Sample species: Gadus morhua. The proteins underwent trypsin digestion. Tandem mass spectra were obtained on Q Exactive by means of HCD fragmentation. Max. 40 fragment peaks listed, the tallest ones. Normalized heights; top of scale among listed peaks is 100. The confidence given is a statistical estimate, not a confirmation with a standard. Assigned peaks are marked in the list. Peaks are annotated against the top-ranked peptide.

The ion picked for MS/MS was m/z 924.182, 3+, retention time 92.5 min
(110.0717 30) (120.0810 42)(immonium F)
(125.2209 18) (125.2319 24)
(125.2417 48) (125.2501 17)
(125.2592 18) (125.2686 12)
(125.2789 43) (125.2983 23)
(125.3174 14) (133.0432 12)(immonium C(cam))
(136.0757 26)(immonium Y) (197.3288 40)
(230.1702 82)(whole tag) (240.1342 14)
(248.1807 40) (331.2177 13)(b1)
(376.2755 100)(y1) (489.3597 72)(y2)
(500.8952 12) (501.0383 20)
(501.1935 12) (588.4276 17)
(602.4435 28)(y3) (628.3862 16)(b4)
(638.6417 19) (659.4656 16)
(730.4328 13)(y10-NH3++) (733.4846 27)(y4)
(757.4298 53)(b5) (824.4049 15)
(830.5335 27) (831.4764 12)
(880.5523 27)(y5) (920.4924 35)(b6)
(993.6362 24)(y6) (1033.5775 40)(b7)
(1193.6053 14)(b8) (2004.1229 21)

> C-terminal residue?
Lysine (K).

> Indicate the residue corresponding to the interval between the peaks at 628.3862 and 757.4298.
gap=129.0436; residue=glutamate (E); residue mass=129.0426

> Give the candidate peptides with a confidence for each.
(+229.16)-TPTVEYLC(+57.02)TQQNILFMLLK(+229.16)
Probability: 99%